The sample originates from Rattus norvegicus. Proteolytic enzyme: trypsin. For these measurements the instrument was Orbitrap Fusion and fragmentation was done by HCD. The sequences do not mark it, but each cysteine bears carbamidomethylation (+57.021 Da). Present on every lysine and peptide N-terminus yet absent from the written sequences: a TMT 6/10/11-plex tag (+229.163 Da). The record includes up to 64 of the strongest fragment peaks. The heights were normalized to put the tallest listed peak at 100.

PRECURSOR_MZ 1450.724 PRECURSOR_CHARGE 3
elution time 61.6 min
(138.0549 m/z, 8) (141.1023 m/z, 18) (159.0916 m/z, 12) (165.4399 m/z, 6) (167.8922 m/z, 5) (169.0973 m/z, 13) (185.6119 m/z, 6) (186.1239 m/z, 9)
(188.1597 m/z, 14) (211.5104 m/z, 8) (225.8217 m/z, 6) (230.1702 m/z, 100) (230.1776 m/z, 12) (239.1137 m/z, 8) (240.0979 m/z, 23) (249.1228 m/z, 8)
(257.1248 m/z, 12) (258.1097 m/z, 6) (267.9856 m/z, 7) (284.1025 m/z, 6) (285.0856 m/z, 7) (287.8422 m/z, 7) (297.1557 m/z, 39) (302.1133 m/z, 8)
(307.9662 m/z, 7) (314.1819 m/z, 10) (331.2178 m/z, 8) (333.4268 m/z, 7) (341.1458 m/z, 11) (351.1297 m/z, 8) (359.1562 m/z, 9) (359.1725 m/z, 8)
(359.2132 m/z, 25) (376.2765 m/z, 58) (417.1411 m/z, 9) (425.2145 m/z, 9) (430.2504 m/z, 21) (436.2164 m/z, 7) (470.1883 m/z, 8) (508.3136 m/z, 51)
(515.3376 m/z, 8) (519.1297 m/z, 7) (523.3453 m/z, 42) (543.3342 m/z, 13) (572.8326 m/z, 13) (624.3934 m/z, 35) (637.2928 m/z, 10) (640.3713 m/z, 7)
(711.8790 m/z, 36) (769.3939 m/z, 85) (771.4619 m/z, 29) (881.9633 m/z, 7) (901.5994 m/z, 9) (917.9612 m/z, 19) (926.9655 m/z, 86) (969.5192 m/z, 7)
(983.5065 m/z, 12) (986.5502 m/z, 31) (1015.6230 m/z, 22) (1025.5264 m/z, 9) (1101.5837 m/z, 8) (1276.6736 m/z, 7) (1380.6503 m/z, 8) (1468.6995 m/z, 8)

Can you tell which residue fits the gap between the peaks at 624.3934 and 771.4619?
The match is phenylalanine (F): gap 147.0685, residue mass 147.0684.

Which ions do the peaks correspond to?
y1+ +K = 376.2765 | y2+ +F = 523.3453 | y3+ +T = 624.3934 | y4+ +F = 771.4619 | y6+ +SQ = 986.5502 | y7+ +D = 1101.5837 | b1+ +E = 359.2132 | b2+ +A = 430.2504 | b3+ +L = 543.3342 | b5+ +KD = 1015.6230 | b5++ = 508.3136 | b6++ +E = 572.8326 | b8++ +YD = 711.8790 | b9++ +D = 769.3939 | b12++ +LSD = 926.9655 | b13++ +L = 983.5065 | y6-NH3+ = 969.5192 | b12-H2O++ = 917.9612 | b14-NH3++ = 1025.5264 | a1+ = 331.2178 | a3+ = 515.3376 | PA-CO internal = 141.1023 | PA internal = 169.0973 | QE-H2O internal = 240.0979 | FT internal = 249.1228 | QQ internal = 257.1248 | QE internal = 258.1097 | PAQ internal = 297.1557 | DW internal = 302.1133 | QET-H2O internal = 341.1458 | QET internal = 359.1562 | DWD internal = 417.1411 | PAQQ internal = 425.2145 | immonium W = 159.0916 | intact tag = 230.1702

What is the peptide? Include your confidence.
EALKDEYDDLSDLTPAQQETLNDWDSQFTFK (99%)

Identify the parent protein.
Membrane-associated progesterone receptor component 1 (Pgrmc1, P70580), residues 133 to 163.

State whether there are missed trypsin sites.
Count: 1. Location: after K4.

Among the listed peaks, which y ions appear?
y1, y2, y3, y4, y6 and y7.

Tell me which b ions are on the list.
b1, b2, b3, b5, b6, b8, b9, b12 and b13.